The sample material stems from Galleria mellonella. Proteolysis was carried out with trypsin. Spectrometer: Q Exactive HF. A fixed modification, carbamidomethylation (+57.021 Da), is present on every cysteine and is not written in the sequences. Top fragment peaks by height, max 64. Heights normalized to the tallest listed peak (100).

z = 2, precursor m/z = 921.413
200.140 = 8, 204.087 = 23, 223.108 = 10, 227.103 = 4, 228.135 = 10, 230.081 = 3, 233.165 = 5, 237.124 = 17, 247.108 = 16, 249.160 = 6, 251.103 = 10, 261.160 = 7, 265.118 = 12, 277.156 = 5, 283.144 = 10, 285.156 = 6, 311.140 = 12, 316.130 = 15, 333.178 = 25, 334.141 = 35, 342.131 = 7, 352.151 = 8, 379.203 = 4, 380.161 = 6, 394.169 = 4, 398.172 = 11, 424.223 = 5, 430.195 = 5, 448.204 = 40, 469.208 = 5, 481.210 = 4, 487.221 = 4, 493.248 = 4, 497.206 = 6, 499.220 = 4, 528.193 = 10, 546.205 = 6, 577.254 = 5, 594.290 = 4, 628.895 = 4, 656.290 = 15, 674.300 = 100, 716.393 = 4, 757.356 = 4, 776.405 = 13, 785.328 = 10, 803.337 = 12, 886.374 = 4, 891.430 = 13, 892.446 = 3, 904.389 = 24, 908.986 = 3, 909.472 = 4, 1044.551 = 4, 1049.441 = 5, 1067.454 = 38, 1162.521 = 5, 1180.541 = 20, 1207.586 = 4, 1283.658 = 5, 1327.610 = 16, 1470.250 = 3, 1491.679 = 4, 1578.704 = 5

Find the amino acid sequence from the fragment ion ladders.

The neutral mass calculated from the precursor m/z 921.413 and charge 2+ is 1840.811 Da.

y series from the C-terminal end, starting value H2O + H+ (19.018):
y? 333.178: +314.160 = a gap consistent with K + W
y? 448.204: +115.026 = possibly D
y? 577.254: +129.050 = E
y? 674.300: +97.046 = P
y? 803.337: +129.037 = E
y? 904.389: +101.052 = T
y? 1067.454: +163.065 = Y
y? 1180.541: +113.087 = L/I
y? 1327.610: +147.069 = F
From the end of the y ladder to the whole peptide (MH+): 514.21 = a gap of unknown composition

Stepping through the b ions from the N-terminus, beginning from a proton (1.007):
b2 265.118: +264.111 = a gap consistent with T + Y
b3 352.151: +87.033 = S

Joining the ladders at b 352.151 and y 1327.610: 163.07 = Y

Sequence with mass gaps: [gap 264.111]SYFLYTEPE[gap 115.026][gap 314.160]. Leu and Ile weigh the same, so both are written L.

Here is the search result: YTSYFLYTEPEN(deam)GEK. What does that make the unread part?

YT weighs 264.111, for the gap of 264.111.
N(deam) weighs 115.027, for the gap of 115.026.
GEK weighs 314.159, for the gap of 314.160.
The peptide's calculated mass is 1840.804 Da.

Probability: 98%
Annotated peaks: 333.178 y3, 448.204 y4, 577.254 y5, 674.300 y6, 803.337 y7, 904.389 y8, 1067.454 y9, 1180.541 y10, 1327.610 y11, 265.118 b2, 352.151 b3, 430.195 y4-H2O, 656.290 y6-H2O, 785.328 y7-H2O, 886.374 y8-H2O, 1049.441 y9-H2O, 1162.521 y10-H2O, 247.108 b2-H2O, 334.141 b3-H2O, 497.206 b4-H2O, 757.356 b6-H2O, 237.124 a2, 223.108 int. SY-CO, 227.103 int. EP, 233.165 int. FL-CO, 249.160 int. LY-CO, 251.103 int. SY, 261.160 int. FL, 277.156 int. LY, 283.144 int. YF-CO, 311.140 int. YF, 342.131 int. PEN(deam), 380.161 int. SYF-H2O, 398.172 int. SYF, 424.223 int. YFL, 499.220 int. TSYF, 528.193 int. PEN(deam)GE